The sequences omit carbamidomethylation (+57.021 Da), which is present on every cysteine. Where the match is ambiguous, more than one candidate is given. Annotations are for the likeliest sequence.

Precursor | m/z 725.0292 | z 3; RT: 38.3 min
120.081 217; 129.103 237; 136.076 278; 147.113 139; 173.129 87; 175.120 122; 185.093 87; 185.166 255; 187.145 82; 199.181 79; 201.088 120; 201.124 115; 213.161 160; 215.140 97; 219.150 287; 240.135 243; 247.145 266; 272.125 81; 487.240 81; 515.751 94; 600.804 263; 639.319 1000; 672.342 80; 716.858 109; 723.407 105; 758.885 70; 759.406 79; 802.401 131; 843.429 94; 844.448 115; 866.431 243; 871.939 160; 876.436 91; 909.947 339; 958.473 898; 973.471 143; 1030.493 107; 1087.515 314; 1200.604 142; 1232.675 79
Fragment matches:
| m/z | ion |
|---|---|
| 147.113 | y1 +K |
| 758.885 | y14^2 |
| 802.401 | y15^2 +S |
| 866.431 | y17^2 +GA |
| 909.947 | y18^2 +S |
| 958.473 | y19^2 +P |
| 639.319 | y19^3 |
| 672.342 | y20^3 +V |
| 129.103 | y1-18 |
| 240.135 | b3-18 |
Sequence: ASVPSGASTGVNEALELRDGDK
Estimated confidence: very likely, 90%
Elemental formula: C89H149N27O36
Theoretical neutral mass: 2172.0659 Da
Error: -0.0 ppm
Matched intensity: 44%
Bond coverage: 7 of 21
Measured neutral mass: 2172.066 Da
Residues the ladder does not order: A1-S2, G6-A7, T9-D21
Probable co-eluting peptide: FVIGGPNGDSGLTGR (2+, m/z 723.87): y1 175.120, b2 247.145, y10 973.471, y11 1030.493, y12 1087.515, y13 1200.604

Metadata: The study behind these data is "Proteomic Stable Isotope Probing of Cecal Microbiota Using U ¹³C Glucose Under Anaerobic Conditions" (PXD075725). Sample conditions: organism: mouse cecal microbiota; treatment: 100% U-13C glucose labelling; medium: deoxygenated M9 medium with 0.3 g/L sodium thioglycolate; setting: anaerobic incubation. The digesting enzyme was trypsin. The spectra come from Orbitrap Fusion Lumos, and fragmentation was by HCD.